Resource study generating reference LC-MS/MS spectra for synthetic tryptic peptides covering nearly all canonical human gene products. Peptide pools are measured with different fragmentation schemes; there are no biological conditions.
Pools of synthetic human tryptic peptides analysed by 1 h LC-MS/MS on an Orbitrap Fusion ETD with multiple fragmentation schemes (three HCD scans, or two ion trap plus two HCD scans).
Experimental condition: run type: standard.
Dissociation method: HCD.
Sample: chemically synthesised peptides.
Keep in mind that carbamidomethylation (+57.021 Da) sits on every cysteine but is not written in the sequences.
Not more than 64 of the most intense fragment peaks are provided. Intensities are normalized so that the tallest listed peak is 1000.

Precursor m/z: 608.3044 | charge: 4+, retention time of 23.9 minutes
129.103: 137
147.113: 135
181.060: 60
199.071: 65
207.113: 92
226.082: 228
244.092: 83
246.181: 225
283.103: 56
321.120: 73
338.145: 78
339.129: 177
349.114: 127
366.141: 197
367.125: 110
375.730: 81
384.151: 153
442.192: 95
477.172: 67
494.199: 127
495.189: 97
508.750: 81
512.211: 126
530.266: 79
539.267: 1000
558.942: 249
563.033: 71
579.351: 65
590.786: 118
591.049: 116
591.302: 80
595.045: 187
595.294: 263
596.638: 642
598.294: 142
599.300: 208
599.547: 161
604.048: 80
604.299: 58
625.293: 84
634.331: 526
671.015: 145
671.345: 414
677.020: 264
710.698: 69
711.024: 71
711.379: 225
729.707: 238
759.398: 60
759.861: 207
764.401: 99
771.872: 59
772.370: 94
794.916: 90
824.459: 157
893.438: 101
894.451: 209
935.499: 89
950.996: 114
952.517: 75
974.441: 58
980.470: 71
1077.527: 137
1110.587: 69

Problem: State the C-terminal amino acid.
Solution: K, lysine.

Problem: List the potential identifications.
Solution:
* ENGTQILRPTQDPSECTKEVK (prob. 99%)

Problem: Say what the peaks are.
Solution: y1 at 147.113, y2 at 246.181, y6 at 764.401, y7 at 893.438, y8 at 980.470, y9 at 1077.527, y9++ at 539.267, y13++ at 759.861, y14+++ at 558.942, y15++ at 894.451, y15+++ at 596.638, y16++ at 950.996, y16+++ at 634.331, y17+++ at 677.020, y18+++ at 710.698, y19+++ at 729.707, b2 at 244.092, b10 at 1110.587, y1-H2O at 129.103, y9-H2O++ at 530.266, b2-H2O at 226.082, b3-H2O at 283.103, b4-H2O at 384.151, b5-H2O at 512.211, b6-H2O at 625.293, precursor-NH3++++ at 604.048, int(PTQD) at 442.192, precursor-NH3++++ 13C at 604.299

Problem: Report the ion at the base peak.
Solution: Ion y9++ is the peak at m/z 539.267: the last 9 residues (PSECTKEVK), charge 2+.

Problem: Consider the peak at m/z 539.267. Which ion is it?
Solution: Peak m/z 539.267 -> y9++: the last 9 residues (PSECTKEVK), charge 2+.

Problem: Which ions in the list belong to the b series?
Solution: b2 and b10.